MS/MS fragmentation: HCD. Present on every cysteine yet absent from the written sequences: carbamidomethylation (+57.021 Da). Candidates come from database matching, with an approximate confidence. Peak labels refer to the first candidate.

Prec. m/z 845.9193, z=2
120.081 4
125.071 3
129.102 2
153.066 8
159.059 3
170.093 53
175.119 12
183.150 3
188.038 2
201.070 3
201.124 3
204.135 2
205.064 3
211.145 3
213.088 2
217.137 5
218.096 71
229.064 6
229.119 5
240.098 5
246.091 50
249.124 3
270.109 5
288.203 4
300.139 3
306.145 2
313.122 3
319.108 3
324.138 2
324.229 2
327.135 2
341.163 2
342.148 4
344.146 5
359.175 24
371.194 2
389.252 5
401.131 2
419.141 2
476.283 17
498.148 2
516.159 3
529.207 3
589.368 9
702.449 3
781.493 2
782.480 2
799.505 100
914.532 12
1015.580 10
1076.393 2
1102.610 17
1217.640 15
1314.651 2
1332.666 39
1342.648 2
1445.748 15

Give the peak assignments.
175.119 y1, 288.203 y2, 389.252 y3, 476.283 y4, 589.368 y5, 702.449 y6, 799.505 y7, 914.532 y8, 1015.580 y9, 1102.610 y10, 1217.640 y11, 1332.666 y12, 1445.748 y13, 246.091 b2, 359.175 b3, 781.493 y7-H2O, 782.480 y7-NH3, 1314.651 y12-H2O, 229.064 b2-NH3, 341.163 b3-H2O, 342.148 b3-NH3, 218.096 a2, 183.150 PI-CO internal, 201.124 LS internal, 211.145 PI internal, 213.088 DP internal, 229.119 ID internal, 324.229 PIL internal, 344.146 IDD internal, 419.141 DDST internal

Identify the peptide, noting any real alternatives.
{"NMIDDSTDPILSTIR": 0.99}

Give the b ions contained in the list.
b2 and b3.

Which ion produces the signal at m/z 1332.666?
For m/z 1332.666, the assignment is y12: the last 12 residues (DDSTDPILSTIR), charge 1+.